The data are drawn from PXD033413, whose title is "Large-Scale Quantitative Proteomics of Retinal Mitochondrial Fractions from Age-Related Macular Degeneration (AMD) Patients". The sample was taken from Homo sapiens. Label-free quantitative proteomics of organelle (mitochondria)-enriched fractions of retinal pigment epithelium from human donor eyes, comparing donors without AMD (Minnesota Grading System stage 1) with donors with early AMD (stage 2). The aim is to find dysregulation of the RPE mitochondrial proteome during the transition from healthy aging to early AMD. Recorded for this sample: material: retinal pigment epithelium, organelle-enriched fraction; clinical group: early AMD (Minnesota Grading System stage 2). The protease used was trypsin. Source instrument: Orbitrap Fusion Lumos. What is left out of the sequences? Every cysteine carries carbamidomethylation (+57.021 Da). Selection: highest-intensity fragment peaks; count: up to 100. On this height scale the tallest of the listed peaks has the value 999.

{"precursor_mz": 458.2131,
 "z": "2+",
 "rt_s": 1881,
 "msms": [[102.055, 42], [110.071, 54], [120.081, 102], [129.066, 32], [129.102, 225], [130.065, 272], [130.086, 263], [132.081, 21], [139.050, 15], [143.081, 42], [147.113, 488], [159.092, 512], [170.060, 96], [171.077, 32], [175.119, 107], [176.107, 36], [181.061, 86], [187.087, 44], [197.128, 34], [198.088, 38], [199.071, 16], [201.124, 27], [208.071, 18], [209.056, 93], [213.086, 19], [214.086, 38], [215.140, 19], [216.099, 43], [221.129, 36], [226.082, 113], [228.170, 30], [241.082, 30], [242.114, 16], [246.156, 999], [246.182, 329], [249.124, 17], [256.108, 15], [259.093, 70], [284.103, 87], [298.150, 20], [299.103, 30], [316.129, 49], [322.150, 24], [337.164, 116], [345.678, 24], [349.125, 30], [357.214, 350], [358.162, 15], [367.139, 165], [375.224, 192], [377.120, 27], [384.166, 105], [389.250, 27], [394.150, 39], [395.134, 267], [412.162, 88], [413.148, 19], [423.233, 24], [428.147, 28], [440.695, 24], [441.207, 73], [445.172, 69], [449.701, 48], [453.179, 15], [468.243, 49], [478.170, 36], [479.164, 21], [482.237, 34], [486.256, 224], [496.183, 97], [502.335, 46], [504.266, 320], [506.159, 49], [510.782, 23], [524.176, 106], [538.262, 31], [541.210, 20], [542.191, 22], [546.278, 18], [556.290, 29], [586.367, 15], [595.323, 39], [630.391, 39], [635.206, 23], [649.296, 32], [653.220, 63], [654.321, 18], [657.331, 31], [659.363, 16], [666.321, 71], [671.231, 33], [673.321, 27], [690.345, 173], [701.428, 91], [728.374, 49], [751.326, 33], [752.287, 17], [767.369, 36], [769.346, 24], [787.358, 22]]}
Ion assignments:
147.113 y1
246.182 y2
375.224 y3
504.266 y4
690.345 y5
345.678 y5++
226.082 b2
412.162 b3
541.210 b4
129.102 y1-H2O
130.086 y1-NH3
228.170 y2-H2O
357.214 y3-H2O
486.256 y4-H2O
673.321 y5-NH3
337.164 y5-NH3++
787.358 y6-NH3
208.071 b2-H2O
209.056 b2-NH3
394.150 b3-H2O
395.134 b3-NH3
524.176 b4-NH3
653.220 b5-NH3
752.287 b6-NH3
198.088 a2
384.166 a3
449.701 precursor-NH3++
241.082 internal EE-H2O
259.093 internal EE
316.129 internal WE
358.162 internal EEV
445.172 internal WEE
102.055 Imm-E
159.092 Imm-W
Candidate: [-18.0106]-ENWEEVK
Certainty: fair
Not ruled out: -
Measured neutral mass: 914.412 Da